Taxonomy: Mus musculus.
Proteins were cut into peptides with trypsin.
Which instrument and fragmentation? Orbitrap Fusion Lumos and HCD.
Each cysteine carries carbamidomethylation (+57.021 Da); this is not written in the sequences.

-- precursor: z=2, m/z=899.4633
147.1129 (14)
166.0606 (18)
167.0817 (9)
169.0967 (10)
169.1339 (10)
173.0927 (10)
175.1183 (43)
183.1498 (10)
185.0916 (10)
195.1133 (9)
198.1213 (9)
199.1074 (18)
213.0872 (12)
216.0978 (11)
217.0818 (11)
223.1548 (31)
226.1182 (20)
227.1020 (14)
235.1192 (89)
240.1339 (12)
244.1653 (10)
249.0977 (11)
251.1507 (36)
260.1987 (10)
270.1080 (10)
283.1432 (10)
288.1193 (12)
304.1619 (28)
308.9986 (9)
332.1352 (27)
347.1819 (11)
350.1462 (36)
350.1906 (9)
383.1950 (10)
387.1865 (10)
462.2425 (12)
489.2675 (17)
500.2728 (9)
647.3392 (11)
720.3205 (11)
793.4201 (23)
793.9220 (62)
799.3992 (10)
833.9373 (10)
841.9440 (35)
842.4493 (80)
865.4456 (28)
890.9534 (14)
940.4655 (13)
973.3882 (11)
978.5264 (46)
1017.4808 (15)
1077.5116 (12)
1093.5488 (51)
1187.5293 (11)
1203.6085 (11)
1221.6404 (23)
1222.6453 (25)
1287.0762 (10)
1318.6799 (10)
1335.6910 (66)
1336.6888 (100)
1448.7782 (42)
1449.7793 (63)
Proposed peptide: DPHLNKDLAFTLEER, probability 0.99
Formula: C79H124N22O26
Mass error: +3.5 ppm
Cleavages seen: 11 of 14
Species: Mus musculus
Assignments:
1336.69: y11 13C
1335.69: y11
1449.78: y12 13C
1093.55: y9
978.53: y8
175.12: y1
1448.78: y12
350.15: b3
841.94: y14++
865.45: y7
304.16: y2
332.14: b3-H2O
1222.65: y10 13C
793.42: y13++
1221.64: y10
890.95: prec-NH3++
213.09: b2
647.34: y5
1318.68: y11-NH3
185.09: a2